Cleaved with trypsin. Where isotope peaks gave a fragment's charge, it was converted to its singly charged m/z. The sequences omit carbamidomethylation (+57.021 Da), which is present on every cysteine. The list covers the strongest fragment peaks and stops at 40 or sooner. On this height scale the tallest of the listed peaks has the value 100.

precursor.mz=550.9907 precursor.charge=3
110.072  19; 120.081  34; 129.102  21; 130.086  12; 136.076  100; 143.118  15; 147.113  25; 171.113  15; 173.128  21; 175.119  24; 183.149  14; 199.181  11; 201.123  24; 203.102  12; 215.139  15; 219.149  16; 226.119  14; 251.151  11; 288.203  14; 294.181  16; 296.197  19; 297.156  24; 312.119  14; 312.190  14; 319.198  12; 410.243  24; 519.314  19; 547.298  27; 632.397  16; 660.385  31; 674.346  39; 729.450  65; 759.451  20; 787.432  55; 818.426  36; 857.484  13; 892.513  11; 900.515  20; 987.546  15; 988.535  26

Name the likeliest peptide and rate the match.
LHPQALVYPLTVATK (firm)

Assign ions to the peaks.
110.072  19 immonium H; 120.081  34 none; 129.102  21 y1-H2O; 130.086  12 y1-NH3; 136.076  100 immonium Y; 143.118  15 int(VA-CO); 147.113  25 y1; 171.113  15 int(VA); 173.128  21 none; 175.119  24 none; 183.149  14 none; 199.181  11 none; 201.123  24 y4-NH3++; 203.102  12 none; 215.139  15 int(LT); 219.149  16 none; 226.119  14 int(PQ); 251.151  11 b2; 288.203  14 none; 294.181  16 int(PLT-H2O); 296.197  19 none; 297.156  24 int(PQA); 312.119  14 none; 312.190  14 int(PLT); 319.198  12 y3; 410.243  24 int(PQAL); 519.314  19 y5; 547.298  27 b5; 632.397  16 y6; 660.385  31 b6; 674.346  39 none; 729.450  65 y7; 759.451  20 b7; 787.432  55 none; 818.426  36 none; 857.484  13 none; 892.513  11 y8; 900.515  20 none; 987.546  15 none; 988.535  26 none

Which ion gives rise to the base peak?
The identity of the m/z 136.076 peak is immonium Y: the immonium ion of tyrosine.

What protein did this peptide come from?
Serine/threonine-protein kinase TOR (LOC118271657, A0A2H1WT43, Spodoptera frugiperda), residues 1853 to 1867; the same sequence is also encoded elsewhere (other genes: 1).

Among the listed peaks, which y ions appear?
y1, y3, y5, y6, y7 and y8.

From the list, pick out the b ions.
b2, b5, b6 and b7.